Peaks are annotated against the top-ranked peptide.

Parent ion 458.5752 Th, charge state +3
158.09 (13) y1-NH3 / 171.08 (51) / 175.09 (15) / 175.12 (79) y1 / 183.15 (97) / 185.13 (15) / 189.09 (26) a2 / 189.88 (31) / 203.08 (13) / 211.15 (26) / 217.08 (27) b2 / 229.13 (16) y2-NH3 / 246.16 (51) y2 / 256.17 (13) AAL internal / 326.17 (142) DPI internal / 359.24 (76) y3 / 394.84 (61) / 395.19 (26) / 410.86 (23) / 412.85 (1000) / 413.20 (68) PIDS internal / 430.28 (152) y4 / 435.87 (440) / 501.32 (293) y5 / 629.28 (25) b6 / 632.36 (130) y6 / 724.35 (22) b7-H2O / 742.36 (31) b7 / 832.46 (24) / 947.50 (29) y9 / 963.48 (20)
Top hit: TDPIDSLMAALAR
Chance of being right: 99%
Competing matches: none
Theoretical neutral mass: 1372.7021 Da | Precursor error: +1.3 ppm | Bond coverage: 9 of 12 | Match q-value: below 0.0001 | Observed mass: 1372.704 Da | Residues whose order the peaks leave open: T1-D2, P3-I4, D5-S6

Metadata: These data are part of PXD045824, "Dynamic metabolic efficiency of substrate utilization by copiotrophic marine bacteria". The study's record names Alteromonas macleodii and Ruegeria pomeroyi DSS-3. The sample: strain: DSS-3; material: cells; medium: acetate. Proteolysis was carried out with trypsin. Measured on Orbitrap Fusion.